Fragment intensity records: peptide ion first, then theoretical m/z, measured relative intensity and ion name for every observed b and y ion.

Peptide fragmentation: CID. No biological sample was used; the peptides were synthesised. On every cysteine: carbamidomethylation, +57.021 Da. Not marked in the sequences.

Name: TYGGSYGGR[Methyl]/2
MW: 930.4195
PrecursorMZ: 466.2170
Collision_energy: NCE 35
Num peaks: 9
265.118 300 b2+
303.178 50 y3+
322.140 40 b3+
379.161 20 b4+
415.693 40 y8++
553.273 30 y5+
610.294 60 y6+
629.257 10 b6+
667.316 999 y7+

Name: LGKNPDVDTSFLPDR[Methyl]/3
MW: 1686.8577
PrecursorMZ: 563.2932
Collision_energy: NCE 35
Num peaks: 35
189.135 40 y1+
201.111 20 y3++
207.129 10 b4++
257.653 40 y4++
299.208 20 b3+
304.162 20 y2+
313.169 30 b6++
331.187 40 y5++
362.703 40 b7++
374.703 30 y6++
401.214 999 y3+
413.251 40 b4+
420.217 120 b8++
425.227 80 y7++
470.740 240 b9++
482.740 30 y8++
514.298 829 y4+
532.275 20 y9++
587.791 180 b11++
625.330 60 b6+
638.314 30 y11++
644.333 410 b12++
661.367 470 y5+
695.336 20 y12++
724.399 110 b7+
748.399 220 y6+
750.372 40 b14++
759.383 30 y13++
787.894 30 y14++
839.426 90 b8+
849.446 60 y7+
940.473 40 b9+
964.473 40 y8+
1027.505 40 b10+
1174.574 30 b11+

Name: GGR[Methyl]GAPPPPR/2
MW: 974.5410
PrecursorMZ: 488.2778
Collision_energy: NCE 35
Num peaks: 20
175.119 170 y1+
255.643 270 b6++
272.172 60 y2+
282.169 140 y5++
285.167 170 b3+
304.169 899 b7++
342.188 70 b4+
352.696 789 b8++
369.224 140 y3+
401.222 100 b9++
413.226 420 b5+
431.256 100 y8++
466.277 310 y4+
510.278 230 b6+
563.330 999 y5+
607.331 170 b7+
634.367 210 y6+
691.389 599 y7+
704.384 80 b8+
801.437 170 b9+

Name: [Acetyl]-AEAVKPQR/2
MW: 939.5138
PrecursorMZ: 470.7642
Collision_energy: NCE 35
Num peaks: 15
175.119 70 y1+
243.098 390 b2+
264.666 50 y4++
303.178 10 y2+
314.135 949 b3+
349.719 390 y6++
383.708 20 b7++
400.230 999 y3+
413.203 170 b4+
414.240 320 y7++
528.325 799 y4+
627.394 430 y5+
698.431 150 y6+
766.409 30 b7+
827.473 20 y7+

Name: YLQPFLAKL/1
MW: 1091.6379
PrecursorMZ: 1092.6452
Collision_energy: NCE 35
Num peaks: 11
331.234 20 y3+
405.213 40 b3+
444.318 60 y4+
591.386 20 y5+
649.334 80 b5+
688.439 999 y6+
762.419 390 b6+
816.498 100 y7+
833.456 669 b7+
929.582 20 y8+
961.551 140 b8+

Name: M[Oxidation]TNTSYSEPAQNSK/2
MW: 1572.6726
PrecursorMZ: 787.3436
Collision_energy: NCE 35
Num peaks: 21
249.090 30 b2+
348.188 70 y3+
363.133 20 b3+
464.181 60 b4+
476.246 40 y4+
547.283 20 y5+
551.213 30 b5+
644.336 999 y6+
663.302 20 y12++
714.276 70 b6+
773.379 150 y7+
860.411 370 y8+
930.351 150 b8+
1023.474 240 y9+
1098.441 20 b10+
1110.506 160 y10+
1211.554 90 y11+
1226.499 60 b11+
1325.597 70 y12+
1340.542 30 b12+
1427.574 20 b13+

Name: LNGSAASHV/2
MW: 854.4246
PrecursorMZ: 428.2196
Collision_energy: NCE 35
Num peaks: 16
228.134 451 b2+
255.145 32 y2+
285.156 64 b3+
286.145 11 y6++
342.177 140 y3+
369.680 311 b8++
371.678 75 y8++
372.188 64 b4+
413.214 505 y4+
443.225 32 b5+
484.251 408 y5+
514.262 21 b6+
571.283 97 y6+
628.305 999 y7+
738.353 32 b8+
742.348 107 y8+